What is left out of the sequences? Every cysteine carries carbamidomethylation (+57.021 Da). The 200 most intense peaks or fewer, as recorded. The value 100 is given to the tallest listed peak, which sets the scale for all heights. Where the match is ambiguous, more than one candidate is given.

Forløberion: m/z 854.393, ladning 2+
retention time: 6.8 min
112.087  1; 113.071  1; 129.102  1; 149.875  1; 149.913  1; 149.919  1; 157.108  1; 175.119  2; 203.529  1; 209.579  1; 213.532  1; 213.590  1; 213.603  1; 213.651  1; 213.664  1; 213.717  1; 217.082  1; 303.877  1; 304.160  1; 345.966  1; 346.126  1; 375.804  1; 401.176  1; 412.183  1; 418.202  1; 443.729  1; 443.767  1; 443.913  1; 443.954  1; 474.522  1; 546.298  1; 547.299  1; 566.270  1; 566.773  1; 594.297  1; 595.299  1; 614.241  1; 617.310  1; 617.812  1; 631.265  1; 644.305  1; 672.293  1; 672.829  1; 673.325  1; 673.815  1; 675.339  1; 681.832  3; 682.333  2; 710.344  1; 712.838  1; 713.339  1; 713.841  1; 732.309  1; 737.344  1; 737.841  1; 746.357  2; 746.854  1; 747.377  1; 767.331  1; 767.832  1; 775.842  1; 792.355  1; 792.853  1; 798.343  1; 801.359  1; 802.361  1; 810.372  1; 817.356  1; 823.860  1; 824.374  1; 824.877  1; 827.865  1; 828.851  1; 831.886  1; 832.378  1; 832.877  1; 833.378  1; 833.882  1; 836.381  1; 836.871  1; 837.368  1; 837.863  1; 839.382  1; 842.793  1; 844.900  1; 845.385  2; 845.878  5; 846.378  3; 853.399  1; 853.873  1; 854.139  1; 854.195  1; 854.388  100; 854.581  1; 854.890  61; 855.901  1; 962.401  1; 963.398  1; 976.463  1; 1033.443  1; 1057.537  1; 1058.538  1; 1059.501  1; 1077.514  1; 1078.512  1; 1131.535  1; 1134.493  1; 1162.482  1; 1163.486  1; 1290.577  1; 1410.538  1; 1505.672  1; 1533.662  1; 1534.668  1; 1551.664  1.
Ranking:
- SEEERTTEAEKNER 0.99
Modifications: none
Formula: C66H110N22O31
Monoisotopic mass: 1706.7707 Da
Cleavages seen: 11 of 13
Source protein: Moesin (MSN, P26038)
Organism: Homo sapiens
Stretches of unproven order: S1-E2, T7-E8
Identified fragments:
  854.388 precursor^2+
  854.890 precursor^2+ iso1
  845.878 precursor-NH3^2+
  681.832 y11^2+
  846.378 precursor-NH3^2+ iso1
  746.357 y12^2+
  845.385 precursor-H2O^2+
  175.119 y1
  682.333 y11^2+ iso1
  617.310 y10^2+
  1162.482 b10
  546.298 y4
  1533.662 b13
  746.854 y12^2+ iso1
  962.401 b8
  1077.514 y9
  1534.668 b13 iso1
  976.463 y8
  617.812 y10^2+ iso1
  1163.486 b10 iso1
  631.265 b5
  217.082 b2
  1290.577 b11
  1059.501 y9-H2O
  737.841 y12-NH3^2+
  1033.443 b9
  401.176 y3-NH3
  1505.672 a13
  1078.512 y9 iso1
  675.339 y5
  737.344 y12-H2O^2+
  672.829 y11-H2O^2+
  767.331 b13^2+
  418.202 y3
  802.361 y13-NH3^2+
  767.832 b13^2+ iso1
  157.108 y1-H2O
  1134.493 a10
  963.398 b8 iso1
  112.087 R-NH3 immonium
  673.325 y11-H2O^2+ iso1
  304.160 y2
  346.126 b3
  547.299 y4 iso1
  732.309 b6
  614.241 b5-NH3

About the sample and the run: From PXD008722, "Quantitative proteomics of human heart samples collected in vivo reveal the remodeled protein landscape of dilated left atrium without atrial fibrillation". The sample under study is from Homo sapiens. The sample: material: right atrium biopsy; clinical group: mitral valve regurgitation; fraction: 2. The enzyme used for digestion was trypsin. Instrument used: Q Exactive. Fragmentation used: HCD.